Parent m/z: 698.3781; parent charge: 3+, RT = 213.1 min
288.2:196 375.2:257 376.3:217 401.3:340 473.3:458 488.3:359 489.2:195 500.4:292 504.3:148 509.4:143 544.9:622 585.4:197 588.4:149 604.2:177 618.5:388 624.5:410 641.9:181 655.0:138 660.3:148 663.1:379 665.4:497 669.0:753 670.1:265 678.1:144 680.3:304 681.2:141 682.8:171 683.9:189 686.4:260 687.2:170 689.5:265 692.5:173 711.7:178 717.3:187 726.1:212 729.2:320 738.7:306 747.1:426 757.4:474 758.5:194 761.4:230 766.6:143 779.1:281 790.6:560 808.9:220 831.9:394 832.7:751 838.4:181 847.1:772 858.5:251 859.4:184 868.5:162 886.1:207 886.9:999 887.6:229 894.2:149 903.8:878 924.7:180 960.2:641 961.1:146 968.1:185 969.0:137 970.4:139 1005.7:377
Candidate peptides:
  (tmt)-VLNDQSMAFTGDALLIR: 90%
PTMs: a TMT 6/10/11-plex tag on the N-terminus
Theoretical neutral mass: 2092.1190 Da
Precursor error: -3.1 ppm
Cleavages seen: 8 of 16
Organism: Rattus norvegicus
Measured neutral mass: 2092.112 Da
Specificity: one end was not made by the enzyme
Stretches of unproven order: V1-A8, G11-D12
Assignments: [(288.2, "y2"), (401.3, "y3"), (544.9, "b8++"), (585.4, "y5"), (618.5, "b9++"), (669.0, "b10++"), (692.5, "precursor-H2O+++"), (757.4, "y7"), (758.5, "y7 iso1"), (790.6, "b13++"), (847.1, "b14++"), (858.5, "y8"), (868.5, "b6-H2O"), (903.8, "b15++"), (960.2, "b16++"), (1005.7, "y9")]

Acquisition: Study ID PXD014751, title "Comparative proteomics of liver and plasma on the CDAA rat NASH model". The sample was prepared from Rattus norvegicus. Experimental condition: strain: Han Wistar (RjHan:WI); time: 12 weeks on diet; diet: CDAA and CSAA animals mixed in one TMT plex. The protease here was trypsin. Recorded with CID fragmentation (instrument: Orbitrap Fusion Lumos). Fragment m/z values are accurate only to about 0.5.